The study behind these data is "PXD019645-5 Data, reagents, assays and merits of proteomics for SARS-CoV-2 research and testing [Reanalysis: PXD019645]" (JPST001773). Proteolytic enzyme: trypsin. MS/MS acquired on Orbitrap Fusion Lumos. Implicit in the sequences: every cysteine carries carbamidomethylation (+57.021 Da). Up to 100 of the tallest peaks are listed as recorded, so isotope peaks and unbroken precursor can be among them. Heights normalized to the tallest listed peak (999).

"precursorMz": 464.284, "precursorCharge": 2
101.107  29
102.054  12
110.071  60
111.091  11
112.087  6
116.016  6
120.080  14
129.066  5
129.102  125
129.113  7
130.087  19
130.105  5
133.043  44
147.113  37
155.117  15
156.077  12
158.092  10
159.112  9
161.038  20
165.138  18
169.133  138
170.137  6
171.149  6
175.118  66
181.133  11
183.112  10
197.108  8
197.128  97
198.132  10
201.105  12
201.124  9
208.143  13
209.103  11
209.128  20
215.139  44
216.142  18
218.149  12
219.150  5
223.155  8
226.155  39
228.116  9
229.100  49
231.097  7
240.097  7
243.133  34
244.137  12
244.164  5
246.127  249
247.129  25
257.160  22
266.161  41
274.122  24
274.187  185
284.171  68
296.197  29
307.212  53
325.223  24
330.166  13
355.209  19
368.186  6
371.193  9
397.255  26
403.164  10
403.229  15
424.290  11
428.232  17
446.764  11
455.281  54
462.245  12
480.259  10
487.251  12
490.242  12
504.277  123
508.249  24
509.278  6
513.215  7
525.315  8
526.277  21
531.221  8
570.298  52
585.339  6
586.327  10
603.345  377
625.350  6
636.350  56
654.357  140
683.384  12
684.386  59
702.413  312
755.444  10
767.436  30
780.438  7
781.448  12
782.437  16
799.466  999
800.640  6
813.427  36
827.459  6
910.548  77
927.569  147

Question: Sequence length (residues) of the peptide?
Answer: Length: 8 residues.

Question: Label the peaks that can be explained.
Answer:
799.466	y7
603.345	y5
702.413	y6
274.187	y2
169.133	internal-PV-CO
504.277	y4
197.128	internal-PV
175.118	y1
455.281	precursor-H2O++
307.212	b3-H2O
226.155	b2
101.107	a1
296.197	internal-PVV
325.223	b3
257.160	y2-NH3
209.128	b2-NH3
782.437	y7-NH3
403.229	y3
330.166	internal-VTE
208.143	b2-H2O
781.448	y7-H2O
487.251	y4-NH3
102.054	imm(E)
424.290	b4
158.092	y1-NH3
198.132	internal-PV isotope
183.112	internal-VT-H2O
201.124	internal-VT
231.097	internal-TE
129.113	imm(R)
170.137	internal-PV-CO isotope
112.087	imm(R-NH3)
585.339	y5-H2O
625.350	internal-PVVTEV

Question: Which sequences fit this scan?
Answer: {"KPVVTEVR": "secure, 99%"}

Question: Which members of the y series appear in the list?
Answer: y1, y2, y3, y4, y5, y6 and y7.